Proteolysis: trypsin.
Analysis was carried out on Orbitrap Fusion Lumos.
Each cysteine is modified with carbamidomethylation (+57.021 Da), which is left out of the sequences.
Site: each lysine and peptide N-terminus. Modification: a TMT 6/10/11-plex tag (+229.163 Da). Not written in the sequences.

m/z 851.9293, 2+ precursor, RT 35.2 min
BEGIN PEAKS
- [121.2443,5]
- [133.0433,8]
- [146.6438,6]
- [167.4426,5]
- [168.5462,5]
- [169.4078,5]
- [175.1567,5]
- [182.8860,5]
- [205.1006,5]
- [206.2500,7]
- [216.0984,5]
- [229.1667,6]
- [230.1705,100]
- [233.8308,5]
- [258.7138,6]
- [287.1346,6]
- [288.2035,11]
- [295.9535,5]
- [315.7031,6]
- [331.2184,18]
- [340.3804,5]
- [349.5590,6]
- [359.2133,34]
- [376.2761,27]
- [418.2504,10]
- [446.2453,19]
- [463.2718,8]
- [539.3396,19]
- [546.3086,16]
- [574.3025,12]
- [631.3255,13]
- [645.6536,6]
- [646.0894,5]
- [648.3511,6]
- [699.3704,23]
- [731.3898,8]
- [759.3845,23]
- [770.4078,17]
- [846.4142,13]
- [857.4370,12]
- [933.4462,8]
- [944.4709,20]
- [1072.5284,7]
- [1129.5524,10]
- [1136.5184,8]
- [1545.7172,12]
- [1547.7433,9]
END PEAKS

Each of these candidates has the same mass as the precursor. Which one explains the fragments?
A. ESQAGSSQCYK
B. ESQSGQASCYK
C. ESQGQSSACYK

Option C: ESQGQSSACYK.

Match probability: 0.99
Matched peaks:
133.04 imm C(cam)
216.10 int. SQ
230.17 tag ion
331.22 a1+
359.21 b1+
376.28 y1+
418.25 a2+
446.25 b2+
539.34 y2+
546.31 a3+
574.30 b3+
631.33 b4+
699.37 y3+
731.39 a5+
759.38 b5+
770.41 y4+
846.41 b6+
857.44 y5+
933.45 b7+
944.47 y6+
1072.53 y7+
1129.55 y8+